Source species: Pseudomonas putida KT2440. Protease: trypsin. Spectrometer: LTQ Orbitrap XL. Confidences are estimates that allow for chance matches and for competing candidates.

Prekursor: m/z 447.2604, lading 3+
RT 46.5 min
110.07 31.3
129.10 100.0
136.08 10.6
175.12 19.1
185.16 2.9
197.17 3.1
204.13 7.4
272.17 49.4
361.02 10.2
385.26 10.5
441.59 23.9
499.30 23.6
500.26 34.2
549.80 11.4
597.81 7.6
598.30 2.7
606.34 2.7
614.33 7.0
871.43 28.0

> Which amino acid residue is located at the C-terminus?
R, that is, arginine.

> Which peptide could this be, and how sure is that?
KLVKGEADNLPR
Match confidence: very strong, 99%
Competing matches: nothing close

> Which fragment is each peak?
[(175.12, "y1"), (272.17, "y2"), (385.26, "y3"), (441.59, "precursor-NH3+++"), (499.30, "y4"), (500.26, "y9++"), (549.80, "y10++"), (606.34, "y11++"), (614.33, "y5"), (871.43, "y8")]

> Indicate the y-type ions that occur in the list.
y1, y2, y3, y4, y5, y8, y9, y10 and y11.